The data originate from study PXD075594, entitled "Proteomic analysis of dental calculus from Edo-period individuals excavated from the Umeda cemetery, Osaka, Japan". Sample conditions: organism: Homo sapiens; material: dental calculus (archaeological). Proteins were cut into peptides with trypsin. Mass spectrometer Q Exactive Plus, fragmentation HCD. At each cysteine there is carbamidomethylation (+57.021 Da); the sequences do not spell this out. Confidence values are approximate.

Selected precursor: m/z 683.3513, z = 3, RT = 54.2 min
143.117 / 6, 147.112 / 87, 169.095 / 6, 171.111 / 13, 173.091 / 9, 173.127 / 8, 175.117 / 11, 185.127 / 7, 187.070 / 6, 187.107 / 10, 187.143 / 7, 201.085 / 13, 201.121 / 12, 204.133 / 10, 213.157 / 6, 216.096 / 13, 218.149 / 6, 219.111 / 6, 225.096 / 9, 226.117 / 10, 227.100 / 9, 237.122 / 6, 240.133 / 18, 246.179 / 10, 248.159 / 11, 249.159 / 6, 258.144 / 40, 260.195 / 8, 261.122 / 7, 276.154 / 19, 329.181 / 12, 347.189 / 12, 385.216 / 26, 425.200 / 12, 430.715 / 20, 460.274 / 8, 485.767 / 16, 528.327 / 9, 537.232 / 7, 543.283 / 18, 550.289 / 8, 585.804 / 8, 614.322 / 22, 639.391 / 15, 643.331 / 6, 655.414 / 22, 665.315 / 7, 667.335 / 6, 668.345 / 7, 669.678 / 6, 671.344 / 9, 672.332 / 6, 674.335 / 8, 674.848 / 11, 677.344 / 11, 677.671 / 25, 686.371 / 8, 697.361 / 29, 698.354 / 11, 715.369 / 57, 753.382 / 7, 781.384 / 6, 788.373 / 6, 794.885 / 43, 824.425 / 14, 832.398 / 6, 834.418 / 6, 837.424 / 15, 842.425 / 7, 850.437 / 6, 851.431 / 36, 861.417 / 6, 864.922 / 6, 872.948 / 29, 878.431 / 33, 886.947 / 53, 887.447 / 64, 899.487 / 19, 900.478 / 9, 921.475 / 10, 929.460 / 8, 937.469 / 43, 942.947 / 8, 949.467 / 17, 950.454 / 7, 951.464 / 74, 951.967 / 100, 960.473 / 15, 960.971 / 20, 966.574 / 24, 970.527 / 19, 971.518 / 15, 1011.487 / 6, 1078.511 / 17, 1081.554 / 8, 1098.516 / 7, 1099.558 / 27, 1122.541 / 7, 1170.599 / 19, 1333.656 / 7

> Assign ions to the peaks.
y1 +K	147.112
y2 +E	276.154
y3 +A	347.189
y4 +L	460.274
y6 +PE	686.371
y8 +GR	899.487
y9 +A	970.527
y9^2	485.767
y10 +E	1099.558
y10^2	550.289
y11 +A	1170.599
y11^2	585.804
y12 +Y	1333.656
y12^2	667.335
y14^2 +AT	753.382
b3 +RLD	385.216
b5 +SA	543.283
b6 +A	614.322
b7 +T	715.369
b8 +Y	878.431
b9 +A	949.467
b10 +E	1078.511
b15^2	794.885
b16^2 +L	851.431
b17^2 +A	886.947
b18^2 +E	951.464
y2-H2O	258.144
y3-H2O	329.181
y10-H2O	1081.554
y18-H2O^2	937.469
b7-H2O	697.361
b8-H2O^2	430.715
b16-H2O^2	842.425
b18-NH3^2	942.947
a8	850.437
a9	921.475
precursor-H2O^3	677.344
precursor-NH3^3	677.671
int. AT	173.091
int. LA	185.127
int. AE	201.085
int. PE	227.100
b17^2 M+1	887.447
b18^2 M+1	951.967

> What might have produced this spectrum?
RLDSAATYAEAGRPELAEK
Assignment confidence: confident, 99%

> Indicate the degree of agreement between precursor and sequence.
A theoretical m/z of 683.3518 puts the error at -0.7 ppm.

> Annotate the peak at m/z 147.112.
Identity of m/z 147.112: y1 - the last residue (K), charge 1+.

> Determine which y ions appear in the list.
y1, y2, y3, y4, y6, y8, y9, y10, y11, y12 and y14.

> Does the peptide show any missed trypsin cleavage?
Yes, 1: after R1.